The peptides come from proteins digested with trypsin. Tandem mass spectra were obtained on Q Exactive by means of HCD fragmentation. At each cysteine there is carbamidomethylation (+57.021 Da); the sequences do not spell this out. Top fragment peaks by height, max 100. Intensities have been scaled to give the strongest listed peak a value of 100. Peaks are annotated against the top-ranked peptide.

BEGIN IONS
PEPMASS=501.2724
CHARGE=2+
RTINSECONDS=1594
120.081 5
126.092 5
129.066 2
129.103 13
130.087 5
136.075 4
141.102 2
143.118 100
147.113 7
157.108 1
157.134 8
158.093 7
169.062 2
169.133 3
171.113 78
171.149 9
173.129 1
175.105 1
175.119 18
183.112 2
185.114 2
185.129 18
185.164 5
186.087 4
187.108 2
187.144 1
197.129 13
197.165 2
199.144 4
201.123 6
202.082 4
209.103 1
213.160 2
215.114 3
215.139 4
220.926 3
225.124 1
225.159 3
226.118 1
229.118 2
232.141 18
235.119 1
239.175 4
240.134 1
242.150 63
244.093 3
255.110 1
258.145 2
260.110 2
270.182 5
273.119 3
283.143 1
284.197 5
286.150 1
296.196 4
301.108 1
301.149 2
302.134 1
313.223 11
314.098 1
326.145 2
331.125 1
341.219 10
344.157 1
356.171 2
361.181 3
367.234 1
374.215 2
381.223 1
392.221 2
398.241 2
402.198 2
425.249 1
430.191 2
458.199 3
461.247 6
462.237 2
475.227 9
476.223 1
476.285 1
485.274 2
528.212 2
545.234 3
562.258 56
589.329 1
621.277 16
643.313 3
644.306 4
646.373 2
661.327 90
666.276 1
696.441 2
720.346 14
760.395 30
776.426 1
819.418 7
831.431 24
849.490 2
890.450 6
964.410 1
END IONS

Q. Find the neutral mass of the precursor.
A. By the relation M = (m/z − 1.00728) × 2, M is 1000.530 Da.

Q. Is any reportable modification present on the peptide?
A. The answer is no.

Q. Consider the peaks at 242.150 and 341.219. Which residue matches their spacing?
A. A residue mass of 99.068, that of valine (V), matches the observed gap of 99.069.

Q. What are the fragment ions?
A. 175.119 (y1), 232.141 (y2), 361.181 (y3), 475.227 (y4), 562.258 (y5), 661.327 (y6), 760.395 (y7), 831.431 (y8), 171.113 (b2), 242.150 (b3), 341.219 (b4), 157.108 (y1-H2O), 158.093 (y1-NH3), 215.114 (y2-NH3), 344.157 (y3-NH3), 458.199 (y4-NH3), 545.234 (y5-NH3), 273.119 (y5-NH3²⁺), 643.313 (y6-H2O), 644.306 (y6-NH3), 143.118 (a2), 313.223 (a4), 157.134 (int LA-CO), 171.149 (int VV-CO), 185.129 (int LA), 187.108 (int VS), 199.144 (int VV), 202.082 (int SN), 244.093 (int NE), 270.182 (int AVV), 284.197 (int LAV), 301.149 (int VSN), 331.125 (int SNE), 430.191 (int VSNE)

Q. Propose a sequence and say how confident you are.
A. GLAVVSNEGR (prob. 99%)

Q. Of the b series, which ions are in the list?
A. b2, b3 and b4.

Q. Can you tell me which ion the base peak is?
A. m/z 143.118 is assigned as a2, that is, the first 2 residues (GL), charge 1+, minus CO.

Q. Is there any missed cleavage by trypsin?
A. The peptide contains none.

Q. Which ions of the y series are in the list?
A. y1, y2, y3, y4, y5, y6, y7 and y8.